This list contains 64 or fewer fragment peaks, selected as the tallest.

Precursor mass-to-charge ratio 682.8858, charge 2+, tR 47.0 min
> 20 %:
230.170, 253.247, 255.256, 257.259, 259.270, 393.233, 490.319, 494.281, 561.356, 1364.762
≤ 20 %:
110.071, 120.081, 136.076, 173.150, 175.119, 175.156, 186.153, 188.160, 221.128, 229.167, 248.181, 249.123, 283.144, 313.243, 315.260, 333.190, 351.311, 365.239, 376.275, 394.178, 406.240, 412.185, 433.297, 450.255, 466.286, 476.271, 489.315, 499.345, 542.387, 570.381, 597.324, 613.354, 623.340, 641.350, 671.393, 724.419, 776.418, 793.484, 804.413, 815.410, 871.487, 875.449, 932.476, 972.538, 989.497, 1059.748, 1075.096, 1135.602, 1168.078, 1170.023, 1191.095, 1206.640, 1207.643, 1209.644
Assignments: y1 = 376.275, y2 = 433.297, y3 = 490.319, y4 = 561.356, y5 = 724.419, y6 = 871.487, y7 = 972.538, b1 = 393.233, b2 = 494.281, b3 = 641.350, b4 = 804.413, b5 = 875.449, b6 = 932.476, b7 = 989.497, b2-H2O = 476.271, b3-H2O = 623.340, a1 = 365.239, a2 = 466.286, a3 = 613.354, a4 = 776.418, prec = 1364.762, int. TFY-H2O = 394.178, int. TFY = 412.185, imm(F) = 120.081, imm(Y) = 136.076, intact tag = 230.170
Match: [TMT6plex]-YTFYAGGK[TMT6plex], probability 0.99
Mods: a TMT 6/10/11-plex tag on the N-terminus and a TMT 6/10/11-plex tag on K8; Precursor mass error: +2.1 ppm; Cleavages seen: 7 of 7; Source protein: Phytocyanin domain-containing protein (KIW84_056788, A0A9D4X463); Protein positions: 24-31; Measured neutral mass: 1363.757 Da; Specificity: one end was not made by the enzyme; Order not shown by the fragments: none

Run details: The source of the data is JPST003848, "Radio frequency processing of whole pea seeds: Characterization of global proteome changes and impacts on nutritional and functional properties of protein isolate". The analysed material came from Lathyrus oleraceus subsp. oleraceus. Conditions of this sample: material: seed protein isolate. Enzymatic digestion was performed using trypsin. Spectra from Q Exactive.